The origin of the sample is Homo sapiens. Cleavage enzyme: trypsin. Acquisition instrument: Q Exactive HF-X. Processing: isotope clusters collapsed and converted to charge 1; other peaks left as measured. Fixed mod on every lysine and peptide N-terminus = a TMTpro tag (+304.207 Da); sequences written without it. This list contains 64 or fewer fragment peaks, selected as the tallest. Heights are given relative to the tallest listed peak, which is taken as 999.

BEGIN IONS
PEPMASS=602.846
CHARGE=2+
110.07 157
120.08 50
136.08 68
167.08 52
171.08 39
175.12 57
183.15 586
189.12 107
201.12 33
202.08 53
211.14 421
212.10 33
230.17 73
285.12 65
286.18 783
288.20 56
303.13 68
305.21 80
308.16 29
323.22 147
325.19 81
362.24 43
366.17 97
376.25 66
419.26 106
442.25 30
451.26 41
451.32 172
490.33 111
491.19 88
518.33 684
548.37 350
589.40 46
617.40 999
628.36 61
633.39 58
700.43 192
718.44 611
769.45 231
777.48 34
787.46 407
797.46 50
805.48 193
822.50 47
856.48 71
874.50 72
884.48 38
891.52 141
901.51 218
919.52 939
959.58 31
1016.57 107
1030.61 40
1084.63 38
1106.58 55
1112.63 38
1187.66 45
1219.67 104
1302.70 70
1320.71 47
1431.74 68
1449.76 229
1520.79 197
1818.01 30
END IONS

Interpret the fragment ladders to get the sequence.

The uncharged mass of the precursor at m/z 602.846 (2+) is 1203.677 Da.

b ladder, starting at 1.007 for a proton, read from the N-terminus:
b1 362.24: +361.23 = G with the terminal +304.21
b2 419.26: +57.02 = G
b3 518.33: +99.07 = V
b4 617.40: +99.07 = V
b5 718.44: +101.04 = T
b6 805.48: +87.04 = S
b7 919.52: +114.04 = N
b8 1016.57: +97.05 = P
What is left from the last b ion to MH+ less water: 170.10 = tentatively A + V, or G + L/I, order unknown

Sequence with mass gaps: GGVVTSNP(170.10 Da).

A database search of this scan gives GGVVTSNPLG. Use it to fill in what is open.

- LG: calculated 170.106, observed 170.10
Whole peptide: calculated 1203.678 Da, measured 1203.677.

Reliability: 0.99
Fragment matches: {"617.40": "b4", "919.52": "b7", "286.18": "y3", "518.33": "b3", "718.44": "b5", "183.15": "int(PL-CO)", "211.14": "int(PL)", "787.46": "b6-H2O", "901.51": "b7-H2O", "805.48": "b6", "700.43": "b5-H2O", "891.52": "a7", "490.33": "a3", "1016.57": "b8", "189.12": "y2", "419.26": "b2", "325.19": "int(NPL)", "305.21": "whole tag", "303.13": "int(TSN)", "285.12": "int(TSN-H2O)", "202.08": "int(SN)", "589.40": "a4", "362.24": "b1", "1112.63": "b9-NH3", "777.48": "a6", "201.12": "int(VT)", "212.10": "int(NP)"}